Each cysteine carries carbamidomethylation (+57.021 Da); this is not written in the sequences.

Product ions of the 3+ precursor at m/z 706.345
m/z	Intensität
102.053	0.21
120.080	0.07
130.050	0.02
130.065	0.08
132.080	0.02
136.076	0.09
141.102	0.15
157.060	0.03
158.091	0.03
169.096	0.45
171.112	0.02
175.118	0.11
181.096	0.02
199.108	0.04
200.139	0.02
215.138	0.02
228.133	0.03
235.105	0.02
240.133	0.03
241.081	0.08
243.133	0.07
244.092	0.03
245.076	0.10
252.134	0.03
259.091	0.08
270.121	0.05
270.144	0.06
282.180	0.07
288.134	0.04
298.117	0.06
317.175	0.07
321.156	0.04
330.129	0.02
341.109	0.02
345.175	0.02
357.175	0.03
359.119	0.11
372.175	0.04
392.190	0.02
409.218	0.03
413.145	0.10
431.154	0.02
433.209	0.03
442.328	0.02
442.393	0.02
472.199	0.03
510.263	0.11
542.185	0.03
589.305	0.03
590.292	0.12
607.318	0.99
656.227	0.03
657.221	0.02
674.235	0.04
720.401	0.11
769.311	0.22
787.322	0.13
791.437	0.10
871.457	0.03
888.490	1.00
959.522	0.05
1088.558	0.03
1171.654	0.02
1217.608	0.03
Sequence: EWDENILEEAPAIPTAYR (99%)
Formula: C95H141N23O32
Share of listed intensity explained: 92%
Cleavages seen: 12 of 17
Measured neutral mass: 2116.013 Da
Stretches of unproven order: E1-D3, E4-N5, A16-Y17
Ions assigned: 175.118 y1 | 409.218 y3 | 510.263 y4 | 607.318 y5 | 720.401 y6 | 791.437 y7 | 888.490 y8 | 959.522 y9 | 1217.608 y11 | 431.154 b3 | 674.235 b5 | 787.322 b6 | 158.091 y1-NH3 | 321.156 y2-NH3 | 392.190 y3-NH3 | 589.305 y5-H2O | 590.292 y5-NH3 | 871.457 y8-NH3 | 298.117 b2-H2O | 413.145 b3-H2O | 542.185 b4-H2O | 656.227 b5-H2O | 769.311 b6-H2O | 102.053 a1 | 288.134 a2 | 141.102 int(AP-CO) | 169.096 int(AP) | 171.112 int(PT-CO) | 181.096 int(PT-H2O) | 199.108 int(PT) | 200.139 int(NI-CO) | 215.138 int(LE-CO) | 228.133 int(NI) | 235.105 int(AY) | 240.133 int(APA) | 241.081 int(EE-H2O) | 243.133 int(LE) | 244.092 int(EN) | 245.076 int(DE) | 252.134 int(PTA-H2O) | 259.091 int(EE) | 270.144 int(PTA) | 282.180 int(PAI) | 330.129 int(EEA) | 341.109 int(DEN-H2O) | 357.175 int(ENI) | 359.119 int(DEN) | 372.175 int(LEE) | 433.209 int(PTAY) | 472.199 int(DENI) | 136.076 imm Y

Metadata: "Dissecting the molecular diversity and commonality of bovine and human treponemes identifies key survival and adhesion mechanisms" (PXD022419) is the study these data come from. Sample conditions: material: cell pellet. Protein cleavage by trypsin. The spectra were recorded on Q Exactive.